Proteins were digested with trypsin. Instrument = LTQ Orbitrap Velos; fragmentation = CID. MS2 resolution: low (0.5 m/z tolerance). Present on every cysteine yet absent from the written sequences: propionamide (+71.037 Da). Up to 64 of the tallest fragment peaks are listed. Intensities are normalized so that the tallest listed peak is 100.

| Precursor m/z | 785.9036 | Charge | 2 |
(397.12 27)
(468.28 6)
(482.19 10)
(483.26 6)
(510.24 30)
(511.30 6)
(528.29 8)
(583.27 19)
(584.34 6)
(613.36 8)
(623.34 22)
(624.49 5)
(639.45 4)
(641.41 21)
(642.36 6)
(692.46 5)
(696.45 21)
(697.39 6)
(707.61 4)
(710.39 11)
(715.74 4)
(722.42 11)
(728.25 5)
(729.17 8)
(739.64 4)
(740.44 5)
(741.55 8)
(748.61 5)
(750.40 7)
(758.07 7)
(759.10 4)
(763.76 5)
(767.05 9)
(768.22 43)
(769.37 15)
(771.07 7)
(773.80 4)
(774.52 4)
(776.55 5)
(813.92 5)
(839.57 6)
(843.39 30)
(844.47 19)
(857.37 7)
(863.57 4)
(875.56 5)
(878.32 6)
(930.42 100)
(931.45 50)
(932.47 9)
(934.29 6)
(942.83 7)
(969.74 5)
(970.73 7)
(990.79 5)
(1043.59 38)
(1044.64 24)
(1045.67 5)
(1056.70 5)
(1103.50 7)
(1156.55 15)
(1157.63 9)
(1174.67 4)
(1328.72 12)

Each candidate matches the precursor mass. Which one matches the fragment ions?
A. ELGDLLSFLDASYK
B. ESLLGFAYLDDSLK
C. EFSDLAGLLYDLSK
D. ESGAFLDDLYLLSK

ELGDLLSFLDASYK, listed as A.

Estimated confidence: 99%
Marked peaks: 468.28: y4, 583.27: y5, 696.45: y6, 843.39: y7, 930.42: y8, 1043.59: y9, 1328.72: y12, 528.29: b5, 641.41: b6, 728.25: b7, 875.56: b8, 1103.50: b10, 1174.67: b11, 510.24: b5-H2O, 623.34: b6-H2O, 710.39: b7-H2O, 857.37: b8-H2O, 613.36: a6, 397.12: y3 or b4-H2O, 1156.55: y10 or b11-H2O, 511.30: b5-H2O isotope, 584.34: y5 isotope, 624.49: b6-H2O isotope, 642.36: b6 isotope, 697.39: y6 isotope, 844.47: y7 isotope, 931.45: y8 isotope, 1044.64: y9 isotope